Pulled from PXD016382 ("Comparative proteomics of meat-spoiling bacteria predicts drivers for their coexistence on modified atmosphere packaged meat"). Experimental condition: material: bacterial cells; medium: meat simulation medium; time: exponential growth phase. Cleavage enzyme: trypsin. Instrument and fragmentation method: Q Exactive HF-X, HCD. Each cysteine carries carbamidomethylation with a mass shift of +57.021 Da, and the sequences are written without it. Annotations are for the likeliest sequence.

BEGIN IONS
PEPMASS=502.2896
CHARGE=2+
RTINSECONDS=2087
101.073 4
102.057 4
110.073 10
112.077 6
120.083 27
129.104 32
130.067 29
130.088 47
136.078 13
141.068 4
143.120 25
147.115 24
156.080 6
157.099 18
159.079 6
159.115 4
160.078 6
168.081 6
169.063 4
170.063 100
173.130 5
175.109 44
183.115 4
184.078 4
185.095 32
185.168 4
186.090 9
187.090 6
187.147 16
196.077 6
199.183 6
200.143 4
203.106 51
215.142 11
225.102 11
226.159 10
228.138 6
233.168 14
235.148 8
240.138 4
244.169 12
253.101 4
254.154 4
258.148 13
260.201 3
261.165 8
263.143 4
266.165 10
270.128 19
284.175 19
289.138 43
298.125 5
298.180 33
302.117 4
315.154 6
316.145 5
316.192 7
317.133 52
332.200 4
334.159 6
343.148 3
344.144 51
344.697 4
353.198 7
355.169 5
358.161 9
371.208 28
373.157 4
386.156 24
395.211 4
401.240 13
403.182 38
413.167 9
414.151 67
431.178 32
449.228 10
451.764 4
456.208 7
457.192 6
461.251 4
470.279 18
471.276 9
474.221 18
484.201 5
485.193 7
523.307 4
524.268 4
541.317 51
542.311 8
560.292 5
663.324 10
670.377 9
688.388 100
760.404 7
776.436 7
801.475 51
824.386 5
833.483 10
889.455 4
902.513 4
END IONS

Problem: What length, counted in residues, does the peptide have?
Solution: A total of 9 residues.

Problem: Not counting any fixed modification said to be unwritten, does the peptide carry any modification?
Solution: Negative.

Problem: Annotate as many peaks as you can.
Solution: {"y1": 147.115, "y2": 284.175, "y3": 371.208, "y4": 470.279, "y5": 541.317, "y6": 688.388, "y6^2+": 344.697, "y7": 801.475, "y7^2+": 401.240, "y8^2+": 451.764, "b2": 203.106, "b3": 316.192, "y1-18": 129.104, "y1-17": 130.088, "y2-18": 266.165, "y3-18": 353.198, "y5-18": 523.307, "y6-18": 670.377, "b2-18": 185.095, "b3-18": 298.180, "a2": 175.109, "int(AVS-18)": 240.138, "int(AVS)": 258.148, "int(IFA)": 332.200, "int(AVSH)": 395.211, "imm H": 110.073, "imm F": 120.083}

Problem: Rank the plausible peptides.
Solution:
1. TTIFAVSHK (99%)

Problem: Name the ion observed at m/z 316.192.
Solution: The m/z 316.192 peak is b3, meaning the first 3 residues (TTI), charge 1+.

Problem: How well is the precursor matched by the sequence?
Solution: The m/z calculates to 502.2822, so the error is +14.7 ppm.

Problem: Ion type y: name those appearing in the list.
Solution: y1, y2, y3, y4, y5, y6, y7 and y8.